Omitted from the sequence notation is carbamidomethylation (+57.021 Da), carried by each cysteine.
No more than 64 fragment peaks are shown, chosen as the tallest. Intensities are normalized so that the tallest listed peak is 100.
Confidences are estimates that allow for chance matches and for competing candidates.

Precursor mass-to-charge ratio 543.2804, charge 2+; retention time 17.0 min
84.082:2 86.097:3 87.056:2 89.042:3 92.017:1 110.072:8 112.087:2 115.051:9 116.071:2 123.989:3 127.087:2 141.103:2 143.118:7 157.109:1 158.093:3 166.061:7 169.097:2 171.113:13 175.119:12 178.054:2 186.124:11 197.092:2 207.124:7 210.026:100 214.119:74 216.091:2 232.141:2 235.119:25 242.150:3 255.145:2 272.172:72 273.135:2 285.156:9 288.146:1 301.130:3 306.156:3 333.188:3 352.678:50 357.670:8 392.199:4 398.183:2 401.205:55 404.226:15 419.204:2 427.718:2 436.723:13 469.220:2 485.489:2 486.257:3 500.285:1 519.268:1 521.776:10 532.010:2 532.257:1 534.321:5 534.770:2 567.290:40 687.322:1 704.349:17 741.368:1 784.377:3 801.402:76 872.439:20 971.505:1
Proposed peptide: (+43.01)-AVAPHYATGR (highly likely)
Modified residues: carbamylation on the N-terminus | Molecular formula: C47H72N16O14 | Theoretical neutral mass: 1084.5414 Da | Mass error: +4.5 ppm | Share of listed intensity explained: 68% | Source protein: Small ribosomal subunit protein uS9 (rpsI, A0A0S4KVP7) | Species: Candidatus Nitrospira | Neutral mass: 1084.546 Da | Order not shown by the fragments: none
Ion assignments: y7 801.402; b2 214.119; y7(2+) 401.205; y6(2+) 352.678; y5 567.290; internal PH 235.119; y8 872.439; y6 704.349; y4 404.226; y8(2+) 436.723; internal VA 171.113; y1 175.119; a2 186.124; b3 285.156; b1 115.051; imm H 110.072; internal PH-28 207.124; internal VA-28 143.118; y7-18(2+) 392.199; y7-17 784.377; internal HY 301.130; y3 333.188; y9(2+) 486.257; internal APH 306.156; y1-17 158.093; a1 87.056; internal AP-28 141.103; internal APHY 469.220; imm R-17 112.087; internal AP 169.097; y2 232.141; internal PHY 398.183; prec-17(2+) 534.770; internal HY-28 273.135; b5 519.268; y6-17 687.322; y1-18 157.109; y9 971.505

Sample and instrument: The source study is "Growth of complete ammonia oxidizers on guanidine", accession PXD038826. The analysed material came from Candidatus Nitrospira inopinata. The sample was digested using trypsin. Mass spectrometer Q Exactive HF, fragmentation HCD.